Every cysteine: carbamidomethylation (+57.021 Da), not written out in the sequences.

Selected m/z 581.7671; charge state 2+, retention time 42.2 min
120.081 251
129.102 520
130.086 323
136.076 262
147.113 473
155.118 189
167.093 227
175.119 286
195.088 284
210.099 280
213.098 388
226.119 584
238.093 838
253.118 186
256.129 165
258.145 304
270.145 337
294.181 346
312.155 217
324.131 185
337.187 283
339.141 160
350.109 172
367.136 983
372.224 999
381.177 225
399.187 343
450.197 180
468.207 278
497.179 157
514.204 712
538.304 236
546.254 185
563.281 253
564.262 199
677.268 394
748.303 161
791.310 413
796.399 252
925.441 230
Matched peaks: [(372.224, "y3"), (367.136, "b3"), (238.093, "b2"), (514.204, "b4"), (226.119, "int(PQ)"), (129.102, "y1-H2O"), (147.113, "y1"), (791.310, "b6"), (677.268, "b5"), (130.086, "y1-NH3"), (258.145, "y2-NH3"), (210.099, "a2"), (136.076, "immonium Y"), (796.399, "y6"), (120.081, "immonium F"), (925.441, "y7"), (339.141, "b5²⁺")]
Peptide candidates:
  (carb)-GHEFYNPQK (confident, 99%)
Modified residues: carbamylation on the N-terminus
Monoisotopic mass: 1161.5203 Da
Matched intensity: 59%
Cleavages seen: 6 of 8
Protein: mRNA export factor RAE1 (RAE1, P78406)
Taxon: Homo sapiens
Neutral mass: 1161.520 Da

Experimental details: Species: Homo sapiens. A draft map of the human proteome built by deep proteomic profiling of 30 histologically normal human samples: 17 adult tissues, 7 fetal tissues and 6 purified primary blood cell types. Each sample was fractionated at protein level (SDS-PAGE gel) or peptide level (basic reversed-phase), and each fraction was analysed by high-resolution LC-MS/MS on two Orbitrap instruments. The sample: clinical group: histologically normal; time: fetal; material: brain; extract: basic reversed-phase peptide fractionation; method: basic reversed-phase fractionation, LTQ Orbitrap Elite; fraction: 23. Proteolytic enzyme: trypsin. Frag. method: HCD.